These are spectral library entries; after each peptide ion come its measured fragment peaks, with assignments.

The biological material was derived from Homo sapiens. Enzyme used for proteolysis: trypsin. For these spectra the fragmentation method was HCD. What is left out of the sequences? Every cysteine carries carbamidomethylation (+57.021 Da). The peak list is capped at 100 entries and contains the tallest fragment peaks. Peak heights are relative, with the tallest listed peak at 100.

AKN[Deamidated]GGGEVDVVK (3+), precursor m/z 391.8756
127.05/1 | 129.10/16 (y1-H2O) |
130.05/2 | 130.09/6 (y1-NH3) |
147.11/14 (y1) | 149.02/100 |
159.08/1 (GE-CO internal) | 167.03/17 |
171.15/1 | 183.11/3 (b2-NH3) |
187.07/3 (GE internal) | 187.11/6 (VD-CO internal) |
200.14/3 (b2) | 215.10/10 (VD internal) |
228.17/2 (y2-H2O) | 230.08/1 (N[Deamidated]GG internal) |
244.09/2 (GGE internal) | 246.18/17 (y2) |
280.18/2 (y5²⁺) | 287.10/2 (N[Deamidated]GGG internal) |
294.14/3 | 308.14/2 (b7²⁺) |
314.17/8 (VDV internal) | 315.17/2 (b3) |
334.67/2 | 343.68/2 |
345.25/9 (y3) | 358.17/1 (KN[Deamidated]GG internal) |
372.19/1 (b4) | 397.21/1 |
398.13/3 | 415.19/5 (b9²⁺) |
416.14/6 | 429.21/2 (b5) |
443.19/1 | 460.28/35 (y4) |
469.20/1 (b6-NH3) | 486.23/7 (b6) |
542.79/1 (y11-H2O²⁺) | 543.28/1 (y11-NH3²⁺) |
544.24/6 | 554.22/1 |
559.35/19 (y5) | 572.23/2 |
597.26/3 (b7-H2O) | 598.26/2 |
615.27/17 (b7) | 670.38/4 (y6-H2O) |
688.38/2 (y6) | 829.37/2 (b9)
Reliability: 99%

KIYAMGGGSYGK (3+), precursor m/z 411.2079
110.07/5 | 115.04/1 |
115.05/5 | 115.12/1 |
129.10/28 (y1-H2O) | 130.09/4 (y1-NH3) |
133.09/2 | 136.08/16 (immonium Y) |
147.11/10 (y1) | 154.12/2 |
155.12/9 | 169.10/2 |
169.89/2 | 173.13/4 |
175.12/13 | 186.12/3 (y2-H2O) |
197.16/2 | 200.14/2 |
204.13/23 (y2) | 214.19/2 (a2) |
224.18/2 (b2-H2O) | 226.12/5 |
242.18/3 (b2) | 244.13/3 |
245.07/3 | 246.55/2 |
247.12/3 (y5-H2O²⁺) | 259.10/3 (GGGS internal) |
275.63/6 (y6-H2O²⁺) | 285.23/3 |
290.11/3 | 295.01/100 |
305.99/61 | 327.08/14 |
335.01/3 | 337.02/17 |
345.23/3 | 348.19/3 (IYA internal) |
357.21/4 | 367.20/24 (y3) |
369.12/13 | 375.23/26 |
376.16/5 | 389.53/3 |
405.25/4 (b3) | 448.29/19 (a4) |
454.23/16 (y4) | 459.26/4 (b4-NH3) |
461.24/3 | 476.28/61 (b4) |
481.20/2 | 493.24/4 (y5-H2O) |
504.28/18 | 511.25/26 (y5) |
516.28/10 | 543.28/4 |
558.29/8 | 567.29/20 |
568.27/20 (y6) | 579.33/3 |
591.31/11 | 607.32/3 |
625.29/69 (y7) | 644.33/3 |
662.34/9 | 777.37/10 |
872.44/3 | 890.45/16 |
1094.91/3
Reliability: 99%